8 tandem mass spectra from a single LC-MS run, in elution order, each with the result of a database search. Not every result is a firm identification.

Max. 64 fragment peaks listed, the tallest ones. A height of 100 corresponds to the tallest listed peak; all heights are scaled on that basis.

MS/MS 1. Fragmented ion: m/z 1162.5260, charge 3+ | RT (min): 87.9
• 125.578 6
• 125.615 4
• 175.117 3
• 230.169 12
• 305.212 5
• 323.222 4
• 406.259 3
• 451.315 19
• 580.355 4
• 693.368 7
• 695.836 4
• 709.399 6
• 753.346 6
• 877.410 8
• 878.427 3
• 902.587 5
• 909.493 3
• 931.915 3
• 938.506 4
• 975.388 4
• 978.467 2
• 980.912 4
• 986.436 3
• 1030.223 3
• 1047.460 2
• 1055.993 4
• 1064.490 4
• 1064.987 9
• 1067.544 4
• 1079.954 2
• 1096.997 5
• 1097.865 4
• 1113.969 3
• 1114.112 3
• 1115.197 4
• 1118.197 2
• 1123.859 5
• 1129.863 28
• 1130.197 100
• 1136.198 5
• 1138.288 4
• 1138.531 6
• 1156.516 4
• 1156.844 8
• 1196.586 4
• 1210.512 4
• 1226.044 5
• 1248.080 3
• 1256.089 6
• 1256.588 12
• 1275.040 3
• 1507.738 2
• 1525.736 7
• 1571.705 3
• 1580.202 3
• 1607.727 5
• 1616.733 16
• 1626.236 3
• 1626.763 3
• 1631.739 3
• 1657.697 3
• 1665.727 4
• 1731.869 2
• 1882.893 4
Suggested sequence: [TMTpro]-TATDS[Phospho]DERIDDEIDTEVEETQEEK[TMTpro], probability 0.95
Bonds covered: 11 of 23
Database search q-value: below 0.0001
Peaks accounted for: 305.212 cleaved tag | 406.259 b1 | 451.315 y1 | 580.355 y2 | 693.368 b4 | 695.836 b10-H3PO4^2 | 709.399 y3 | 753.346 b11-H3PO4^2 | 877.410 b6-H3PO4 | 931.915 b14-H3PO4^2 | 938.506 y5 | 975.388 b6 | 980.912 b14^2 | 1067.544 y6 | 1129.863 p-H3PO4^3 | 1130.197 p-H3PO4^3 M+1 | 1156.516 p-H2O^3 | 1156.844 p-NH3^3 | 1196.586 y7 | 1256.089 y18^2 | 1256.588 y18^2 M+1 | 1507.738 y10-H2O | 1525.736 y10 | 1882.893 y13

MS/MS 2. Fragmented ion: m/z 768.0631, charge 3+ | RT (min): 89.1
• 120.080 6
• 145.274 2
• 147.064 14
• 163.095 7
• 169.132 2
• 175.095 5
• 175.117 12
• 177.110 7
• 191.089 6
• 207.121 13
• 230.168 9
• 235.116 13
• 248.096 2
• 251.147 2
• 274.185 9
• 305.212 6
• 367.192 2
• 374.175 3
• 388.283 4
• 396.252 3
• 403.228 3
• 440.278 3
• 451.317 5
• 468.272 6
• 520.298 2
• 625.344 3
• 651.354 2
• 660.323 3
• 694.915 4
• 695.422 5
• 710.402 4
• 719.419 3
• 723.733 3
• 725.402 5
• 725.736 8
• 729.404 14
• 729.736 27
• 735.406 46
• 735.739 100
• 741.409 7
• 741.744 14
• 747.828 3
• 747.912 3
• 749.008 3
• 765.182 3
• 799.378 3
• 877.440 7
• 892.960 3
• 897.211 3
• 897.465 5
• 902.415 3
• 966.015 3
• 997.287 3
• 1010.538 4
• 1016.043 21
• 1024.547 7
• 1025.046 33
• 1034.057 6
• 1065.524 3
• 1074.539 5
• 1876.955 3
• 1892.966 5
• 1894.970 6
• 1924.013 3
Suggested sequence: [TMTpro]-YIEVFK[TMTpro]SS[Phospho]QEEVR, probability 0.60; [TMTpro]-YIEVFK[TMTpro]S[Phospho]SQEEVR, probability 0.35
The fragments leave the site open.
Peaks accounted for (top candidate): 120.080 Imm-F | 175.117 y1 | 274.185 y2 | 305.212 cleaved tag | 403.228 y3 | 440.278 a1 | 468.272 b1 | 660.323 y5 | 694.915 b6^2 | 695.422 b6^2 M+1 | 710.402 b3 | 735.406 p-H3PO4^3 | 735.739 p-H3PO4^3 M+1 | 747.912 y10-H3PO4^2 | 877.440 b9-NH3^2 | 966.015 b11-H3PO4^2

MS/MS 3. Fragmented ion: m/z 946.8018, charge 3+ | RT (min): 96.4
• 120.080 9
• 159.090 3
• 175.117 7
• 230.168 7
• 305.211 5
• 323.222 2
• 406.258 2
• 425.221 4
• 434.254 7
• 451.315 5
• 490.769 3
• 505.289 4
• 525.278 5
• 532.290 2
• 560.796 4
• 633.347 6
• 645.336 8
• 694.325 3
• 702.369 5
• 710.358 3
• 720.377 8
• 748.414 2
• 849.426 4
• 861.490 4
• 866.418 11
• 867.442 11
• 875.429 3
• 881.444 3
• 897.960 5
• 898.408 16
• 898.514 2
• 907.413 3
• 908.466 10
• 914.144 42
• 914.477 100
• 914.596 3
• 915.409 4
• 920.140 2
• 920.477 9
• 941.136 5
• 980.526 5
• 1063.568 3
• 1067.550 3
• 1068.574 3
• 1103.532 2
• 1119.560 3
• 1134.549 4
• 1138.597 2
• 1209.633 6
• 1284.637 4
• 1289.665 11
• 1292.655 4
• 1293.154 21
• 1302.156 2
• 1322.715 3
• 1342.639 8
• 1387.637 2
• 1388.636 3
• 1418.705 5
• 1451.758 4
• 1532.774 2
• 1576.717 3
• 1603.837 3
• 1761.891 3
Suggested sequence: [TMTpro]-EAQSFISAAIEPES[Phospho]GK[TMTpro]SNER, probability 0.50; [TMTpro]-EAQSFISAAIEPESGK[TMTpro]S[Phospho]NER, probability 0.50
The fragments leave the site open.
Peaks accounted for (top candidate): 120.080 Imm-F | 175.117 y1 | 305.211 cleaved tag | 406.258 a1 | 434.254 b1 | 505.289 b2 | 532.290 y7-H3PO4^2 | 633.347 b3 | 645.336 y9-H3PO4^2 | 694.325 y9^2 | 702.369 b4-H2O | 720.377 b4 | 867.442 b5 | 914.144 p-H3PO4^3 | 914.477 p-H3PO4^3 M+1 | 980.526 b6 | 1063.568 y7-H3PO4 | 1067.550 b7 | 1103.532 y17^2 | 1138.597 b8 | 1209.633 b9 | 1289.665 y9-H3PO4 | 1322.715 b10 | 1387.637 y9 | 1388.636 y9 M+1 | 1418.705 y10-H3PO4 | 1451.758 b11

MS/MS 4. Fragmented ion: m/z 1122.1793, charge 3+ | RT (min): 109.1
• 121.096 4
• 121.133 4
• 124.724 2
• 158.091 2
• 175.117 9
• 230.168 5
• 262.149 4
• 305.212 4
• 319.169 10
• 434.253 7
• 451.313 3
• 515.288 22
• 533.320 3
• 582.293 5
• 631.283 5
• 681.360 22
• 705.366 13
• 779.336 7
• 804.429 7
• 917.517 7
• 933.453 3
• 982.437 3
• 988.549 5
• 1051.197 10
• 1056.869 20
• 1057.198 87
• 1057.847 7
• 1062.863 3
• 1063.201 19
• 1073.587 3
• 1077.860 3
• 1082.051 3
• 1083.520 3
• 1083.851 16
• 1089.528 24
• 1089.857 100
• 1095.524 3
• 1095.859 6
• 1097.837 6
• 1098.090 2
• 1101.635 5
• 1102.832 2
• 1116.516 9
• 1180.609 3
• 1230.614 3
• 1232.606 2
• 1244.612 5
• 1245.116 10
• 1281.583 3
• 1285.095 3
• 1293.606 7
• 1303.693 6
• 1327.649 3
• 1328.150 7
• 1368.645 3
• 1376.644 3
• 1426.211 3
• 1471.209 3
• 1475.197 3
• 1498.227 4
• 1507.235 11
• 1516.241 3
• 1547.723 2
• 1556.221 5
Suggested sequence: [TMTpro]-EVGDVIALSDITSSGAADRS[Phospho]QEPS[Phospho]PVGSR, probability 0.90
Bonds covered: 13 of 28
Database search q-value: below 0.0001
Peaks accounted for: 158.091 y1-NH3 | 175.117 y1 | 262.149 y2 | 305.212 cleaved tag | 319.169 y3 | 434.253 b1 | 515.288 y5 | 533.320 b2 | 631.283 y11-H3PO4^2 | 681.360 y7-H3PO4 | 705.366 b4 | 779.336 y7 | 804.429 b5 | 917.517 b6 | 982.437 y19-H3PO4^2 | 988.549 b7 | 1089.528 p-H3PO4^3 | 1101.635 b8 | 1244.612 b22-H3PO4^2 | 1245.116 b22-H3PO4^2 M+1 | 1285.095 b22-NH3^2 | 1293.606 b22^2 | 1303.693 b10 | 1376.644 b24-H3PO4^2

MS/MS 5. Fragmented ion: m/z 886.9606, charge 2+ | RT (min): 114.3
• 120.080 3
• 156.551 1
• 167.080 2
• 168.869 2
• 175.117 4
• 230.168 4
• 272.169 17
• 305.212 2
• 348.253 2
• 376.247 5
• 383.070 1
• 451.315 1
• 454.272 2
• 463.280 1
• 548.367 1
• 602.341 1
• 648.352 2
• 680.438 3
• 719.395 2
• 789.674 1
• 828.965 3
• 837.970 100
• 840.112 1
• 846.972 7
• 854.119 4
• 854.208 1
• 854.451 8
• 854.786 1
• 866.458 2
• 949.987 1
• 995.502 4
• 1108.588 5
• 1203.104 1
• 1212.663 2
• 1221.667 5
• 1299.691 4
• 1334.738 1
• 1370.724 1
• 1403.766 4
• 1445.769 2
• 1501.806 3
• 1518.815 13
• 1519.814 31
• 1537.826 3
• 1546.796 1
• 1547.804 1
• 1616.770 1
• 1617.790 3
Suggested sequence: [TMTpro]-ASGQAFELILS[Phospho]PR, probability 0.99
Bonds covered: 11 of 12
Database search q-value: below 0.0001
Peaks accounted for: 120.080 Imm-F | 175.117 y1 | 272.169 y2 | 305.212 cleaved tag | 348.253 a1 | 376.247 b1 | 454.272 y4-H3PO4 | 463.280 b2 | 648.352 b4 | 680.438 y6-H3PO4 | 719.395 b5 | 837.970 p-H3PO4^2 | 866.458 b6 | 995.502 b7 | 1108.588 b8 | 1212.663 y11-H3PO4 | 1221.667 b9 | 1299.691 y12-H3PO4 | 1334.738 b10 | 1403.766 b11-H3PO4

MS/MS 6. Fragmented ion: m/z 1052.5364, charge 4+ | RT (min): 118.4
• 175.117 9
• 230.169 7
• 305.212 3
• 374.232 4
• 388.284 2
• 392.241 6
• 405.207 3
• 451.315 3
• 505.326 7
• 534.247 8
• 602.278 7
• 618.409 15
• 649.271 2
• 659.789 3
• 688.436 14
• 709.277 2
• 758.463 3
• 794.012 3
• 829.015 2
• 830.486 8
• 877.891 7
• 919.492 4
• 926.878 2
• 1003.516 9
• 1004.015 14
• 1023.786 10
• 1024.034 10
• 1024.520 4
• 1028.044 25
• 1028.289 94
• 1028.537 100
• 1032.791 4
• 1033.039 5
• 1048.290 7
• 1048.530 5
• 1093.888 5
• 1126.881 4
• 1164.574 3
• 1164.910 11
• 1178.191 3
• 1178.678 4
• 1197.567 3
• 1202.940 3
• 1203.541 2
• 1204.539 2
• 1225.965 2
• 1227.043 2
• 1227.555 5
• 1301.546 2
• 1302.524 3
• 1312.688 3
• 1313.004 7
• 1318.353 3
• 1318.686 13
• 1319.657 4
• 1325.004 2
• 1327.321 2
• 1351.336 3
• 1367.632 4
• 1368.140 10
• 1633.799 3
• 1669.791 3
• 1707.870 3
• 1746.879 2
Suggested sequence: [TMTpro]-SLIPDIK[TMTpro]PLAGQEAVVDLHADDS[Phospho]RISEDETER, probability 0.50; [TMTpro]-SLIPDIK[TMTpro]PLAGQEAVVDLHADDSRIS[Phospho]EDETER, probability 0.40
The fragments leave the site open.
Peaks accounted for (top candidate): 175.117 y1 | 305.212 cleaved tag | 392.241 b1 | 405.207 y3 | 505.326 b2 | 534.247 y4 | 602.278 y10-H3PO4^2 | 618.409 b3 | 649.271 y5 | 659.789 y11-H3PO4^2 | 688.436 b7^2 | 758.463 int. PDIK[TMTpro] | 829.015 b10^2 | 830.486 b5 | 877.891 y15-H3PO4^2 | 926.878 y15^2 | 1028.044 p-H3PO4^4 | 1028.289 p-H3PO4^4 M+1 | 1028.537 p-H3PO4^4 M+2 | 1178.191 b17^2 | 1203.541 y10-H3PO4 | 1204.539 y10-H3PO4 M+1 | 1227.043 y22-H3PO4^2 | 1227.555 y22-H3PO4^2 M+1 | 1367.632 y25-H3PO4^2 | 1368.140 y25-H3PO4^2 M+1

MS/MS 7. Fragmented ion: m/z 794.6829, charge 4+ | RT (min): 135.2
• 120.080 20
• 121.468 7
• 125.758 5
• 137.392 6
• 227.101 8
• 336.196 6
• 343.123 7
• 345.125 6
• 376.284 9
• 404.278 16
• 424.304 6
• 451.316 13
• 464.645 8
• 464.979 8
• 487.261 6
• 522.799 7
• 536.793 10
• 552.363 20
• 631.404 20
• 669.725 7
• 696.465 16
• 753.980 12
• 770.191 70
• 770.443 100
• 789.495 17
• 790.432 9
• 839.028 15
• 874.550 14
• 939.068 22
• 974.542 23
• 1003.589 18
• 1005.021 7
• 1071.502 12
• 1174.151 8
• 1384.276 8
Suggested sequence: [TMTpro]-VLNTGS[Phospho]DVEEAVADALK[TMTpro]K[TMTpro]PAR, probability 0.70; [TMTpro]-VLNT[Phospho]GSDVEEAVADALK[TMTpro]K[TMTpro]PAR, probability 0.30
The fragments leave the site open.
Peaks accounted for (top candidate): 376.284 a1 | 404.278 b1 | 464.645 y7^3 | 464.979 y7^3 M+1 | 631.404 b3 | 696.465 y7^2 | 753.980 y8^2 | 770.191 p-H3PO4^4 | 770.443 p-H3PO4^4 M+1 | 789.495 y9^2 | 790.432 p-NH3^4 | 839.028 y10^2 | 874.550 y11^2 | 939.068 y12^2 | 1003.589 y13^2 | 1071.502 b7

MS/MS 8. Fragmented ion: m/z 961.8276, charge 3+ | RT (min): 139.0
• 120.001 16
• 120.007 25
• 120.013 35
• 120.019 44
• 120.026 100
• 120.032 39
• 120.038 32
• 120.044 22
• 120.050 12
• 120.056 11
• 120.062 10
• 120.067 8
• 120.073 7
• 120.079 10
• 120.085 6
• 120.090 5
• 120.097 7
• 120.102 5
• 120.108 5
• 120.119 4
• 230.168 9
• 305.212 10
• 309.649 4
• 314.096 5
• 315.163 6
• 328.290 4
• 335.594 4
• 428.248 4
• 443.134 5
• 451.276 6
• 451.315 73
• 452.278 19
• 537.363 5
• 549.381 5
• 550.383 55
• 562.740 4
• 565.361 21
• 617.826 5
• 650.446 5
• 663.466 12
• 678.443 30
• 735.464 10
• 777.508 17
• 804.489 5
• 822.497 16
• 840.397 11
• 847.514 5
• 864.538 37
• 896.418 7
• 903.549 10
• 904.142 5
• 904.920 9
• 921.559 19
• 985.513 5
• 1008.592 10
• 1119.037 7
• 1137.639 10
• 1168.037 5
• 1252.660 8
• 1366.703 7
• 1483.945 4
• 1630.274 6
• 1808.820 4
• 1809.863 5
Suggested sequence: [TMTpro]-FIIGSVSEDNS[Phospho]EDEISNLVK[TMTpro], probability 0.90
Bonds covered: 15 of 19
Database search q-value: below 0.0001
Peaks accounted for: 120.079 Imm-F | 305.212 cleaved tag | 315.163 int. ISN | 428.248 int. ISNL | 451.315 y1 | 452.278 b1 | 537.363 a2 | 550.383 y2 | 565.361 b2 | 650.446 a3 | 663.466 y3 | 678.443 b3 | 735.464 b4 | 777.508 y4 | 804.489 b5-H2O | 822.497 b5 | 847.514 y5-NH3 | 864.538 y5 | 903.549 b6-H2O | 921.559 b6 | 1008.592 b7 | 1137.639 b8 | 1252.660 b9 | 1366.703 b10 | 1808.820 b14-H3PO4

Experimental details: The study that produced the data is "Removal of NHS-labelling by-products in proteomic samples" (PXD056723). The study's record names Homo sapiens and Bos taurus. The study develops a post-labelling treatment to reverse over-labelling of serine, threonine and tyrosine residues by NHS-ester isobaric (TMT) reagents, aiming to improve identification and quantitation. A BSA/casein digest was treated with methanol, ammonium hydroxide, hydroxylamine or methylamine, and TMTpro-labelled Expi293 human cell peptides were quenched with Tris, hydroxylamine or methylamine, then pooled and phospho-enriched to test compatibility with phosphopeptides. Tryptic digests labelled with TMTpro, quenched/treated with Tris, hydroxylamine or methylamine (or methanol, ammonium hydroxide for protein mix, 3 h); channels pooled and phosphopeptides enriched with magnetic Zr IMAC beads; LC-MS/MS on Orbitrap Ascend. Protease: trypsin. MS instrument: Orbitrap Ascend | fragmentation: HCD.